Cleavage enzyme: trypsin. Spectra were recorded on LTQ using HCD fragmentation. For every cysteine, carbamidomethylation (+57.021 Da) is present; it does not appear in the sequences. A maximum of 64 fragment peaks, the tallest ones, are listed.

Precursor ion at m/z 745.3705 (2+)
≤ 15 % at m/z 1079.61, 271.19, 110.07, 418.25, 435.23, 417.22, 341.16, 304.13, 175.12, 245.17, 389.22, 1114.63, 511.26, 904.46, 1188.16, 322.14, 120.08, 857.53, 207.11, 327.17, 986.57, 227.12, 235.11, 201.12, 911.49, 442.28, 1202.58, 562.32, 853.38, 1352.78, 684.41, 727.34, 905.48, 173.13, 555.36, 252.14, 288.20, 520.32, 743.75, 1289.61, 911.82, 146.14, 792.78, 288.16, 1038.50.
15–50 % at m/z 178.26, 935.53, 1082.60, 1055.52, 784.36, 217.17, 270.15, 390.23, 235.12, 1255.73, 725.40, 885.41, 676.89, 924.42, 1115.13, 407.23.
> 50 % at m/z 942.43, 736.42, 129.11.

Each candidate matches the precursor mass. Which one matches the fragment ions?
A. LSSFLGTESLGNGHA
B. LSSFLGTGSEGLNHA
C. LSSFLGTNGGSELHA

Choose B, LSSFLGTGSEGLNHA.

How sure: secure, 99%
Fragment annotation: y10 (942.43); y11 (1055.52); y8 (784.36); b3-H2O (270.15); y9 (885.41); y10-H2O (924.42); a4 (407.23); imm. H (110.07); b4 (435.23); b4-H2O (417.22); y3 (341.16); internal SSF-H2O (304.13); y5 (511.26); internal SSF (322.14); imm. F (120.08); y2 (227.12); b2 (201.12); y12 (1202.58); y7 (727.34); a2 (173.13); y13 (1289.61); b3 (288.16); y11-NH3 (1038.50)